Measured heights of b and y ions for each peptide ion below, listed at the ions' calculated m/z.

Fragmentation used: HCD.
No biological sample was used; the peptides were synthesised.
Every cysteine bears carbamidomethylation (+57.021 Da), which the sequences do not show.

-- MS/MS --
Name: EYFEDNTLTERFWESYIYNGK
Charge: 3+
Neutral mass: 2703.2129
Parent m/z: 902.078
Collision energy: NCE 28
m/z,intensidade,atribuição
147.113,9.7,y1
204.134,43.1,y2
293.113,58.3,b2
318.177,48.6,y3
440.182,8.3,b3
481.241,61.1,y4
594.325,22.2,y5
731.859,20.8,y11 2+
757.388,11.1,y6
796.381,20.8,y12 2+
844.420,40.3,y7
846.904,73.6,y13 2+
903.446,48.6,y14 2+
953.970,36.1,y15 2+
973.463,30.6,y8
1010.992,48.6,y16 2+
1068.505,88.9,y17 2+
1133.027,93.1,y18 2+
1159.542,11.1,y9
1206.561,100.0,y19 2+

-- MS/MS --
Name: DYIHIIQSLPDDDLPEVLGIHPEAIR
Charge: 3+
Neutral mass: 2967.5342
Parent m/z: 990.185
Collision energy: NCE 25
m/z,intensidade,atribuição
175.119,16.3,y1
446.754,14.0,y8 2+
529.241,46.5,b4
585.336,76.8,y5
642.325,88.4,b5
665.878,93.0,y12 2+
722.394,79.1,y6
755.409,51.2,b6
835.478,18.6,y7
883.467,55.8,b7
892.500,76.8,y8
943.486,100.0,y17 2+
1005.584,48.8,y9
1043.544,23.3,y19 2+
1067.539,14.0,b19 2+
1083.583,23.3,b9
1107.574,39.5,y20 2+
1164.116,69.8,y21 2+
1192.610,16.3,b21 2+
1220.658,20.9,y22 2+
1330.748,41.9,y12
1525.717,18.6,b13
1638.801,23.3,b14

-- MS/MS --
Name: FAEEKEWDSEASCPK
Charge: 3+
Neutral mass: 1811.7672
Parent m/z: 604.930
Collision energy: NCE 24
m/z,intensidade,atribuição
147.113,1.0,y1
219.113,41.0,b2
244.166,6.0,y2
281.636,1.0,y5 2+
346.158,2.0,y6 2+
348.155,5.0,b3
389.674,6.0,y7 2+
404.196,4.0,y3
447.187,1.0,y8 2+
460.711,3.0,b7 2+
477.198,3.0,b4
491.228,17.0,y4
518.225,14.0,b8 2+
540.227,1.0,y9 2+
561.741,6.0,b9 2+
562.265,37.0,y5
626.262,7.0,b10 2+
661.780,4.0,b11 2+
668.796,8.0,y11 2+
691.308,15.0,y6
733.317,19.0,y12 2+
734.336,7.0,b6
778.340,23.0,y7
797.838,100.0,y13 2+
833.357,51.0,y14 2+
893.367,8.0,y8
920.415,4.0,b7
1035.442,7.0,b8
1079.446,4.0,y9
1122.474,2.0,b9
1208.489,4.0,y10

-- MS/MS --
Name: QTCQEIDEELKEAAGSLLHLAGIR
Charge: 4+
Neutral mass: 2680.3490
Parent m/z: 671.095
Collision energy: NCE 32
m/z,intensidade,atribuição
175.119,25.0,y1
230.114,24.0,b2
288.203,3.0,y2
333.706,85.0,y6 2+
345.224,22.0,y3
390.144,27.0,b3
390.248,20.0,y7 2+
416.262,79.0,y4
446.790,7.0,y8 2+
479.284,21.0,y14 3+
490.306,8.0,y9 2+
516.979,19.0,y15 3+
518.817,24.0,y10 2+
529.346,97.0,y5
554.335,44.0,y11 2+
559.993,10.0,y16 3+
589.854,43.0,y12 2+
603.007,38.0,y17 3+
641.350,90.0,y18 3+
647.245,3.0,b5
654.375,74.0,y13 2+
666.405,100.0,y6
679.044,85.0,y19 3+
718.423,50.0,y14 2+
722.058,72.0,y20 3+
764.745,14.0,y21 3+
774.965,17.0,y15 2+
779.489,33.0,y7
818.088,24.0,y22 3+
839.486,11.0,y16 2+
851.771,5.0,y23 3+
892.573,8.0,y8
904.007,5.0,y17 2+
961.521,25.0,y18 2+
979.605,5.0,y9
1018.063,10.0,y19 2+
1036.626,16.0,y10
1082.584,12.0,y20 2+
1107.663,8.0,y11
1146.613,4.0,y21 2+
1178.700,7.0,y12
1246.526,3.0,b10
1307.743,6.0,y13

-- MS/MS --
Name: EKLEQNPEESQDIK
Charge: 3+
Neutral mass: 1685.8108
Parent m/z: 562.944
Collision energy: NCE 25
m/z,intensidade,atribuição
147.113,5.0,y1
258.145,1.0,b2
260.197,15.0,y2
371.229,3.0,b3
371.690,4.0,b6 2+
375.224,3.0,y3
420.217,2.0,b7 2+
473.230,100.0,y8 2+
484.738,4.0,b8 2+
500.271,3.0,b4
503.282,3.0,y4
530.251,6.0,y9 2+
549.259,1.0,b9 2+
590.314,20.0,y5
628.330,6.0,b5
714.318,1.0,b12 2+
715.344,1.0,y12 2+
719.357,38.0,y6
742.373,17.0,b6
848.400,7.0,y7
945.452,17.0,y8
968.468,1.0,b8

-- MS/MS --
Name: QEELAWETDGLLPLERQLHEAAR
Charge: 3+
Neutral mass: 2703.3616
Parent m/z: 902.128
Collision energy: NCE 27
m/z,intensidade,atribuição
258.108,17.3,b2
387.151,19.2,b3
500.235,5.8,b4
571.272,9.6,b5
660.363,21.2,y11 2+
716.905,5.8,y12 2+
801.957,40.4,y14 2+
859.471,9.6,y15 2+
909.995,44.2,y16 2+
974.516,94.2,y17 2+
1067.556,100.0,y18 2+
1103.074,71.1,y19 2+
1159.616,25.0,y20 2+
1224.138,32.7,y21 2+

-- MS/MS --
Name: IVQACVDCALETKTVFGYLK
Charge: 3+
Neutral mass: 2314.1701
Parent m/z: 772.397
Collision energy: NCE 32
m/z,intensidade,atribuição
147.113,40.0,y1
213.160,74.0,b2
260.197,38.0,y2
341.218,56.0,b3
412.255,16.0,b4
423.260,12.0,y3
480.282,35.0,y4
528.808,5.0,y9 2+
627.350,49.0,y5
649.871,12.0,y11 2+
685.390,15.0,y12 2+
726.419,17.0,y6
765.405,37.0,y13 2+
822.919,81.0,y14 2+
827.466,47.0,y7
872.453,51.0,y15 2+
952.468,74.0,y16 2+
955.561,23.0,y8
987.987,100.0,y17 2+
1052.016,47.0,y18 2+
1056.609,44.0,y9
1101.550,10.0,y19 2+
1185.651,48.0,y10
1298.735,29.0,y11
1529.803,5.0,y13
1644.830,5.0,y14

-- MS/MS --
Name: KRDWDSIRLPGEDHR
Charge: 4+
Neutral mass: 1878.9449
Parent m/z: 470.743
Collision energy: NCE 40
m/z,intensidade,atribuição
156.593,9.0,y2 2+
175.119,85.0,y1
200.619,2.0,b3 2+
214.106,6.0,y3 2+
285.203,7.0,b2
293.658,2.0,b4 2+
312.178,100.0,y2
351.172,2.0,b5 2+
353.189,3.0,b8 3+
355.664,5.0,y6 2+
400.230,10.0,b3
423.235,19.0,b10 3+
427.205,6.0,y3
442.242,2.0,b11 3+
451.230,2.0,b7 2+
490.257,5.0,y8 2+
529.281,16.0,b8 2+
546.799,46.0,y9 2+
556.247,5.0,y4
569.285,6.0,b14 3+
585.823,3.0,b9 2+
586.310,4.0,b4
590.315,10.0,y10 2+
613.269,10.0,y5
647.829,8.0,y11 2+
662.860,9.0,b11 2+
701.337,6.0,b5
710.322,9.0,y6
727.381,3.0,b12 2+
784.894,2.0,b13 2+
823.406,3.0,y7
901.453,2.0,b7

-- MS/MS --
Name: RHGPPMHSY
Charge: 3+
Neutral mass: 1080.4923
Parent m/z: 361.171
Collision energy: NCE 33
m/z,intensidade,atribuição
147.587,80.0,b2 2+
176.098,20.0,b3 2+
182.081,26.0,y1
224.624,28.0,b4 2+
269.113,32.0,y2
273.151,9.0,b5 2+
294.167,19.0,b2
351.189,100.0,b3
366.163,26.0,y6 2+
406.172,33.0,y3
537.213,8.0,y4
634.265,16.0,y5
676.335,21.0,b6
731.318,9.0,y6

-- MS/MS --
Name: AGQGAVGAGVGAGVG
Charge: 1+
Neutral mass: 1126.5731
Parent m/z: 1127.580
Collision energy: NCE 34
m/z,intensidade,atribuição
129.066,18.6,b2
175.108,7.1,y2
232.129,10.0,y3
257.124,100.0,b3
303.166,11.4,y4
314.146,75.7,b4
360.188,25.7,y5
459.256,7.1,y6
484.251,50.0,b6
516.278,18.6,y7
541.273,45.7,b7
587.315,5.7,y8
612.310,25.7,b8
644.336,20.0,y9
669.331,45.7,b9
743.405,7.1,y10
768.400,17.1,b10
825.421,10.0,b11
896.458,7.1,b12
953.480,7.1,b13

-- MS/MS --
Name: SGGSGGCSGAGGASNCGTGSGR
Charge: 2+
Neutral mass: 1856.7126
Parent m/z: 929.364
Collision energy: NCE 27
m/z,intensidade,atribuição
175.119,4.0,y1
202.082,1.0,b3
232.140,13.0,y2
289.114,2.0,b4
319.172,10.0,y3
346.136,3.0,b5
376.194,28.0,y4
403.157,4.0,b6
477.242,11.0,y5
534.263,26.0,y6
563.188,8.0,b7
648.273,2.0,y15 2+
650.220,8.0,b8
694.294,24.0,y7
707.241,5.0,b9
728.289,7.0,y16 2+
756.799,11.0,y17 2+
778.278,21.0,b10
785.310,20.0,y18 2+
808.337,26.0,y8
828.826,13.0,y19 2+
835.300,7.0,b11
857.337,31.0,y20 2+
885.848,6.0,y21 2+
892.321,6.0,b12
895.369,56.0,y9
963.358,12.0,b13
966.406,19.0,y10
1023.427,36.0,y11
1050.391,5.0,b14
1080.449,100.0,y12
1151.486,25.0,y13
1164.433,8.0,b15
1208.507,52.0,y14
1295.539,46.0,y15
1324.464,6.0,b16
1381.486,1.0,b17
1455.570,11.0,y16
1482.533,5.0,b18
1512.591,6.0,y17
1569.613,4.0,y18
1626.587,1.0,b20
1683.608,1.0,b21